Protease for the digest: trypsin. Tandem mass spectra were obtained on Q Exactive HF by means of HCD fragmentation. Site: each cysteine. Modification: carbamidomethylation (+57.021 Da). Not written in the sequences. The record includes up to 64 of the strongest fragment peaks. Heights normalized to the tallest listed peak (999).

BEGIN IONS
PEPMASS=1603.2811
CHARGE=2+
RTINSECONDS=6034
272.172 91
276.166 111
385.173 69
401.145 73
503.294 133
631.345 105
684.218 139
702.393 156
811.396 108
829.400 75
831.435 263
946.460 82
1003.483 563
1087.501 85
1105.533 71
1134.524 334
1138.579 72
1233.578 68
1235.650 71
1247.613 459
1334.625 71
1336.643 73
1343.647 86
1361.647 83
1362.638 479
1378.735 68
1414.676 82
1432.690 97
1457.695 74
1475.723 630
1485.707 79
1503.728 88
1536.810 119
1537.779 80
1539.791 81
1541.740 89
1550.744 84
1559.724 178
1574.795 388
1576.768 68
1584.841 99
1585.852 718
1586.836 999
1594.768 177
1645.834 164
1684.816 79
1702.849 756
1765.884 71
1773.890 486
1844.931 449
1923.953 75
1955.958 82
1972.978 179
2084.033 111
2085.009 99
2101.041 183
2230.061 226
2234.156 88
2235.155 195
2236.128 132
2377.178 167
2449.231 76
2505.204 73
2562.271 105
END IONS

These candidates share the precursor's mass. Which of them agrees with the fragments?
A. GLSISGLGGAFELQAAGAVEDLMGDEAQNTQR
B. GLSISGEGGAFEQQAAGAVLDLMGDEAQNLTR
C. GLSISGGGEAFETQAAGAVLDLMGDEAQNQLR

B; GLSISGEGGAFEQQAAGAVLDLMGDEAQNLTR.

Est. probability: 0.99
Fragment ions: 276.166 [y2], 503.294 [y4], 631.345 [y5], 702.393 [y6], 811.396 [b10-H2O], 829.400 [b10], 831.435 [y7], 946.460 [y8], 1003.483 [y9], 1087.501 [b12-H2O], 1105.533 [b12], 1134.524 [y10], 1233.578 [b13], 1247.613 [y11], 1343.647 [b14-H2O], 1361.647 [b14], 1362.638 [y12], 1414.676 [b15-H2O], 1432.690 [b15], 1457.695 [y13-H2O], 1475.723 [y13], 1485.707 [b16-H2O], 1503.728 [b16], 1574.795 [y14], 1594.768 [prec-NH3(2+)], 1645.834 [y15], 1684.816 [y16-H2O], 1702.849 [y16], 1773.890 [y17], 1844.931 [y18], 1955.958 [y19-NH3], 1972.978 [y19], 2084.033 [y20-NH3], 2101.041 [y20], 2230.061 [y21], 2377.178 [y22], 2505.204 [y24], 2562.271 [y25]